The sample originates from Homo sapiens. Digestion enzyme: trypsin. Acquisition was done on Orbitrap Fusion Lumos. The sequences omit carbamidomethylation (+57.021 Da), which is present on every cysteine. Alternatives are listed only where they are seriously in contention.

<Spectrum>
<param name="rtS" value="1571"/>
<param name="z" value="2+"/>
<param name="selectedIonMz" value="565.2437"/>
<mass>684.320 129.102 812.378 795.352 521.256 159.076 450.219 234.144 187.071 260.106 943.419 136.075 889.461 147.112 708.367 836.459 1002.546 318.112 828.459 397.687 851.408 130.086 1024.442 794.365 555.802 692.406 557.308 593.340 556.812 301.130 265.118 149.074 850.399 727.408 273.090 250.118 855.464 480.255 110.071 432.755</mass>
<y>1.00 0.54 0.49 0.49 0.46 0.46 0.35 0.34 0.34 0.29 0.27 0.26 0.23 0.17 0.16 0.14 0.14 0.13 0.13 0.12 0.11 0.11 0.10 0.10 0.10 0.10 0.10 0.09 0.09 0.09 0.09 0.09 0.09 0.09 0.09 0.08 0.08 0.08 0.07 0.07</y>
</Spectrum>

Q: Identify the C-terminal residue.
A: K (lysine).

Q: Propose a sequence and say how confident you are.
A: DAMQYASESK - almost certain, 99%

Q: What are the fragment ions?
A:
y6	684.320
y1-H2O	129.102
y7	812.378
y7-NH3	795.352
y5	521.256
a2	159.076
y4	450.219
y2	234.144
b2	187.071
internal MQ	260.106
y8	943.419
imm(Y)	136.075
y1	147.112
b3	318.112
y7-H2O^2	397.687
y1-NH3	130.086
y7-H2O	794.365

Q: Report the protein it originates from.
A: Clathrin heavy chain 1 (CLTC, Q00610), residues 1536 to 1545.